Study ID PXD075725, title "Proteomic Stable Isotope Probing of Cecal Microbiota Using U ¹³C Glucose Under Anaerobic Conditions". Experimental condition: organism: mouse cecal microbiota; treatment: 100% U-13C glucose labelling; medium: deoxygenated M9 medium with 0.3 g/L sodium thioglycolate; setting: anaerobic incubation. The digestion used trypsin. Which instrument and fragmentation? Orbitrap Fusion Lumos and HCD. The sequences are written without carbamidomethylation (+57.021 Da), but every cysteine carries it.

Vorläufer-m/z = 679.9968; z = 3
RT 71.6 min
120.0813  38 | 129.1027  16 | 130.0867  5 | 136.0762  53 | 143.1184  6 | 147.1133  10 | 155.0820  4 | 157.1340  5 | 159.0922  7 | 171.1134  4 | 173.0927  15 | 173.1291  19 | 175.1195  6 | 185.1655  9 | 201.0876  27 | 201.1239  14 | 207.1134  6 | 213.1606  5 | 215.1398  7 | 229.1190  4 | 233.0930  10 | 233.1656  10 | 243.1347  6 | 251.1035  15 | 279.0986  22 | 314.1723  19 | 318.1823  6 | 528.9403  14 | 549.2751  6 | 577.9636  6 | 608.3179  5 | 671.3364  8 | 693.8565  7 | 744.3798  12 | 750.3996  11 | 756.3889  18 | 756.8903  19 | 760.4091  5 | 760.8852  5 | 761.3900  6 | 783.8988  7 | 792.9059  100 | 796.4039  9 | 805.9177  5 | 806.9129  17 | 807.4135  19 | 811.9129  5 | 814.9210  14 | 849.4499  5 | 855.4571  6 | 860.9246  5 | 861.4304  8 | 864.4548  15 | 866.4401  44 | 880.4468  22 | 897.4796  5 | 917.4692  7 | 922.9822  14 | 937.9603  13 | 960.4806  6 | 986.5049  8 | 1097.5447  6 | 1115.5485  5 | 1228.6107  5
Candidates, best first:
1. YDFTGIIMHAEHLEAYK (confidence 99%)
Mods: none
Elemental formula: C94H136N22O27S
Theoretical neutral mass: 2036.9666 Da
Precursor error: +1.0 ppm
Share of listed intensity explained: 38%
Cleavages seen: 8 of 16
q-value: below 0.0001
Peak assignments: 136.0762 (immonium Y) | 120.0813 (immonium F) | 880.4468 (y15^2) | 279.0986 (b2) | 807.4135 (y14^2+i) | 314.1723 (LEA internal) | 756.8903 (y13^2+i) | 756.3889 (y13^2) | 806.9129 (y14^2) | 129.1027 (y1-H2O) | 251.1035 (a2) | 937.9603 (y16^2) | 147.1133 (y1) | 671.3364 (y11^2) | 1097.5447 (y9) | 960.4806 (y8) | 549.2751 (y9^2) | 130.0867 (y1-NH3)